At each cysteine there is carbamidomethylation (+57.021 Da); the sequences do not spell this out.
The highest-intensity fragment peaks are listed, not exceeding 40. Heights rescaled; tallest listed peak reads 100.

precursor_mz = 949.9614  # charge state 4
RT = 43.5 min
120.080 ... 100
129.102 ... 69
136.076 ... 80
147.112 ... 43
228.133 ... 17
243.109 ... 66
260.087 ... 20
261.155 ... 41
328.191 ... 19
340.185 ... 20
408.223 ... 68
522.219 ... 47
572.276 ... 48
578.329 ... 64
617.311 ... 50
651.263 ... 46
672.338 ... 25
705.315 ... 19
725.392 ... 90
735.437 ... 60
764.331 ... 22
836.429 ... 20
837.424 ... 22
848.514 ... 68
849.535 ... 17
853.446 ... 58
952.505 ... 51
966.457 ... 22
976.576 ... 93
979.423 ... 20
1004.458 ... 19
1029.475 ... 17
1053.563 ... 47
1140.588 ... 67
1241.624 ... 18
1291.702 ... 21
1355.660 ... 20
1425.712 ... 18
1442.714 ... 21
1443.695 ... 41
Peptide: GANLSFVNYSEGNTLVDLGAANFSNTSTVQFGLFNK
How sure: 90%
Mods: none; Elemental formula: C169H254N44O56; Calculated monoisotopic mass: 3795.8380 Da; Matched intensity: 63%; Bonds covered: 14 of 35; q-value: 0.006
Annotated peaks: 147.112 -> y1+ | 261.155 -> y2+ | 408.223 -> y3+ | 578.329 -> y5+ | 725.392 -> y6+ | 853.446 -> y7+ | 952.505 -> y8+ | 1053.563 -> y9+ | 1140.588 -> y10+ | 1241.624 -> y11+ | 1355.660 -> y12+ | 1442.714 -> y13+ | 243.109 -> b3+ | 966.457 -> b9+ | 129.102 -> y1-H2O+ | 836.429 -> y7-NH3+ | 1425.712 -> y13-NH3+ | 572.276 -> b6-H2O+ | 672.338 -> b7-NH3+ | 228.133 -> internal NL | 120.080 -> immonium F | 136.076 -> immonium Y

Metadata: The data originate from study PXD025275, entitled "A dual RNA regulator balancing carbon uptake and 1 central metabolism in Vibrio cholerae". Source organism: Vibrio cholerae O1 biovar El Tor str. N16961. Experimental condition: material: cell lysate immunoprecipitate; genotype: wild type with SPA-tagged vcdP over-expression plasmid; treatment: anti-FLAG pull-down; medium: LB; time: mid-log phase. Digested with trypsin. Instrument: Q Exactive Plus (fragmentation by HCD).